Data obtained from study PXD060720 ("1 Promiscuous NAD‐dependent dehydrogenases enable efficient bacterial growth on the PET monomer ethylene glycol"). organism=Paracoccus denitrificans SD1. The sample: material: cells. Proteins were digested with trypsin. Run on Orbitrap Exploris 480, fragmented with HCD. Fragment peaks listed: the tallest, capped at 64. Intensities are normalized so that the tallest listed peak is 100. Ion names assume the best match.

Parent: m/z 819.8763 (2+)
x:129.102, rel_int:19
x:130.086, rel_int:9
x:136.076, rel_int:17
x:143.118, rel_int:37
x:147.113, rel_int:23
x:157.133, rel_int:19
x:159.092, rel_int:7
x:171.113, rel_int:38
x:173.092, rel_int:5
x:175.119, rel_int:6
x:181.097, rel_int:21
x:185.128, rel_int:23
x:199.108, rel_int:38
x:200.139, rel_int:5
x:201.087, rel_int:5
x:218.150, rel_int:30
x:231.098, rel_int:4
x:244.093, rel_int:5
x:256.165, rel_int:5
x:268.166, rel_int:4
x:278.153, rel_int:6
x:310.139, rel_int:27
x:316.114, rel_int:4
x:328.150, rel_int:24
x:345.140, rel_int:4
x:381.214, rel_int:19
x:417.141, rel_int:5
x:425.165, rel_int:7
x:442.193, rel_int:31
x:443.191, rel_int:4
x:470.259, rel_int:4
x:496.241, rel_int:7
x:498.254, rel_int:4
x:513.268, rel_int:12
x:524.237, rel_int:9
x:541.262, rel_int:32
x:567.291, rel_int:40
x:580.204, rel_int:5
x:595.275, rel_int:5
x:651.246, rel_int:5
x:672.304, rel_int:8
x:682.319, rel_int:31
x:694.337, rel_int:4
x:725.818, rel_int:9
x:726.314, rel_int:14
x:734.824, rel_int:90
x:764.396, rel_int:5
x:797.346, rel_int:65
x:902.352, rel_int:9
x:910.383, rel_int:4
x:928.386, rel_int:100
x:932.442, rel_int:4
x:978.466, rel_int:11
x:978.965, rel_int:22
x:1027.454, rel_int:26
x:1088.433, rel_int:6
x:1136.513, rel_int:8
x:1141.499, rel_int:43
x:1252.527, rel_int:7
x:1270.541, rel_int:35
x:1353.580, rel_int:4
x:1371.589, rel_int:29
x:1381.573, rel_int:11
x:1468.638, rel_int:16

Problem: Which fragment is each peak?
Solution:
mz,ion
129.102,y1-H2O
130.086,y1-NH3
136.076,immonium Y
143.118,a2
147.113,y1
159.092,immonium W
171.113,b2
181.097,int(PT-H2O)
199.108,int(PT)
200.139,y2-H2O
218.150,y2
231.098,int(TE)
244.093,int(EN)
268.166,b3
310.139,int(PTE-H2O)
328.150,int(PTE)
345.140,int(TEN)
381.214,y3
417.141,int(N(+0.98)DW)
442.193,int(PTEN)
470.259,a5
498.254,b5
541.262,int(PTENV)
567.291,y4
580.204,int(N(+0.98)DWY)
595.275,b6-NH3
672.304,int(PTENVM)
682.319,y5
694.337,b7-NH3
725.818,y12-H2O^2+
726.314,y12-NH3^2+
734.824,y12^2+
797.346,y6
910.383,y7-H2O
928.386,y7
1027.454,y8
1141.499,y9
1252.527,y10-H2O
1270.541,y10
1353.580,y11-H2O
1371.589,y11
1468.638,y12

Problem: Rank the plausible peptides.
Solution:
- GLPTENVMN(+0.98)DWYAK | secure, 99%

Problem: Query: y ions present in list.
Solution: y1, y2, y3, y4, y5, y6, y7, y8, y9, y10, y11 and y12.

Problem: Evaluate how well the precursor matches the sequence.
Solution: By calculation the m/z is 819.8771, which means an error of -0.9 ppm.